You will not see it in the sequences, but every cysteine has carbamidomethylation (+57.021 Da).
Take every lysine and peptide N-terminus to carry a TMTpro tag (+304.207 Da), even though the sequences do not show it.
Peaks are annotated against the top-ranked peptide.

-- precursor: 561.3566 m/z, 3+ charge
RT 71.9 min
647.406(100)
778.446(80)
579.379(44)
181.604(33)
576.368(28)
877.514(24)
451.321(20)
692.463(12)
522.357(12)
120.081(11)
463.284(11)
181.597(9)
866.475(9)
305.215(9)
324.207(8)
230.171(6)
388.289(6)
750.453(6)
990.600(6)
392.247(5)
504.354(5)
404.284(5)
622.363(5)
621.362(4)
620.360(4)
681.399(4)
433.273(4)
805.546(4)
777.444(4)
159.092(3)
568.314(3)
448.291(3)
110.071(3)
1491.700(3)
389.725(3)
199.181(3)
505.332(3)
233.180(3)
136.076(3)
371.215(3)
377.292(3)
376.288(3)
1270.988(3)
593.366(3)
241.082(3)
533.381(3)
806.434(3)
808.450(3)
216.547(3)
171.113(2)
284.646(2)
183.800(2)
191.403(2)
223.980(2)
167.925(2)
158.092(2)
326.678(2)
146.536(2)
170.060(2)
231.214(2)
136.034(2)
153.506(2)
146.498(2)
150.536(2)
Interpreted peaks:
451.32	y1
522.36	y2
579.38	y3
692.46	y4
805.55	y5
392.25	b1
463.28	b2
576.37	b3
647.41	b4
778.45	b5
877.51	b6
990.60	b7
505.33	y2-17
750.45	a5
171.11	internal LG
305.22	cleaved tag
Suggested sequence: SALAMVLLGAK - 70%; else SALAMVILGAK - 30%
Observed mass: 1681.048 Da

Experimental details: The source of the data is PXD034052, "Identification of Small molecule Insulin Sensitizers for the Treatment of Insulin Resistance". Sample: Mus musculus. Reduction, alkylation, SP3 cleanup, trypsin/Lys-C digestion, TMTpro-16plex labelling, pooling, basic pH reverse-phase fractionation (24 fractions, 12 analysed), stage-tip desalting, LC-MS/MS on Orbitrap Eclipse. The digestion used trypsin. Which instrument and fragmentation? Orbitrap Eclipse and HCD.